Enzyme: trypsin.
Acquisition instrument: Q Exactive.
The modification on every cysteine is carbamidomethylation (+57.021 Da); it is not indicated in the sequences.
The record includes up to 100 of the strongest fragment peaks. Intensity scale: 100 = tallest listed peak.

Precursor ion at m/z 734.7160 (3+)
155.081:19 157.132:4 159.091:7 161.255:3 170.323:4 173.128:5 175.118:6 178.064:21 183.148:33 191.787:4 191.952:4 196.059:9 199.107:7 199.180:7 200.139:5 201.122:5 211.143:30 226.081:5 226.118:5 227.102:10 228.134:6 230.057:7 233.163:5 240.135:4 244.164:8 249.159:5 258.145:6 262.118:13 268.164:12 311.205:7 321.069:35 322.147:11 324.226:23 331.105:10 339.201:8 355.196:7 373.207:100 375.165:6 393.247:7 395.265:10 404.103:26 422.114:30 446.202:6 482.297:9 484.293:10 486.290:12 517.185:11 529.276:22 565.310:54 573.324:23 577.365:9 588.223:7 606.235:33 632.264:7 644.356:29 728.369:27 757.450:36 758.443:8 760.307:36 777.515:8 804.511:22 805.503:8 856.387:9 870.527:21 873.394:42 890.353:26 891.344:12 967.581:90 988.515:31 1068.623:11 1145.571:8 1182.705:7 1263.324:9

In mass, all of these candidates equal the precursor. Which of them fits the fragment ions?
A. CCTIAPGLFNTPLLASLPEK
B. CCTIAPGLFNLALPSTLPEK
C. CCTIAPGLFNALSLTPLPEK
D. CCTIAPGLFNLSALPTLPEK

CCTIAPGLFNTPLLASLPEK (A). b and y ions that find a matching peak: 14 for A, 8 for B, 8 for C and 8 for D.

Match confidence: 0.99
Interpreted peaks:
155.081: internal PG
173.128: internal SL-28
183.148: internal PL-28
199.107: internal TP
201.122: internal SL
211.143: internal PL
226.118: internal APG
227.102: internal PE
258.145: y2-18
262.118: internal FN
268.164: internal PGL
321.069: b2
324.226: internal PLL
339.201: internal IAPG
355.196: y3-18
373.207: y3
395.265: internal PLLA
404.103: b3-18
422.114: b3
482.297: internal PLLAS
484.293: y9^2+
486.290: y4
517.185: b4-18
529.276: internal PGLFN
573.324: y5
588.223: b5-18
606.235: b5
644.356: y6
757.450: y7
760.307: b7
870.527: y8
873.394: b8
967.581: y9
1068.623: y10